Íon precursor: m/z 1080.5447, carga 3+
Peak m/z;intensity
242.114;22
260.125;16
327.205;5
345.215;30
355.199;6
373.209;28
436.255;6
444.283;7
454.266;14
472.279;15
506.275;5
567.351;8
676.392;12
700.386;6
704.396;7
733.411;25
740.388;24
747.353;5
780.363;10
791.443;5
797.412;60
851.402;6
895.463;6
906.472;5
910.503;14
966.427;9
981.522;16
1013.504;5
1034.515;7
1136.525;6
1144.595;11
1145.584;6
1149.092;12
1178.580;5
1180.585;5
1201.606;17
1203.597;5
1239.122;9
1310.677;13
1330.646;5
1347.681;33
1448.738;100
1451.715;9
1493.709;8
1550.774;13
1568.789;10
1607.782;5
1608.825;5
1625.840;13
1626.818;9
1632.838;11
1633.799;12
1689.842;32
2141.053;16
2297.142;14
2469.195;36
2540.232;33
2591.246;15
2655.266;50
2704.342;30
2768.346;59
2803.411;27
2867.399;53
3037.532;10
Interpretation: TTGIVLDAGDGVTHNVPVYEGYALPH[Carbamidomethyl]AIM[Oxidation]R
Confidence in the match: likely, 70%
Explained peaks:
y4	506.275
y6	797.412
y7	910.503
y8	981.522
y9	1144.595
y10	1201.606
y11	1330.646
y12	1493.709
y12²⁺	747.353
y14	1689.842
y18	2141.053
y20	2297.142
y20²⁺	1149.092
y22	2469.195
y24	2655.266
y25	2768.346
y26	2867.399
y28	3037.532
b3	260.125
b4	373.209
b5	472.279
b7	700.386
b15	1451.715
b16	1550.774
b25	2540.232
y6-CH4SO	733.411
y14-CH4SO	1625.840
y25-CH4SO	2704.342
y26-CH4SO	2803.411
b3-H2O	242.114
b4-H2O	355.199
b5-H2O	454.266
b6-H2O	567.351
a4	345.215
a5	444.283

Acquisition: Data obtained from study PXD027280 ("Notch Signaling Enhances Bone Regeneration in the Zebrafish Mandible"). organism=Danio rerio. Peptides were generated by digestion with trypsin. Spectrometer: Q Exactive HF. Peaks come from MaxQuant's processed lists, in which most multiply charged fragments are given as 1+.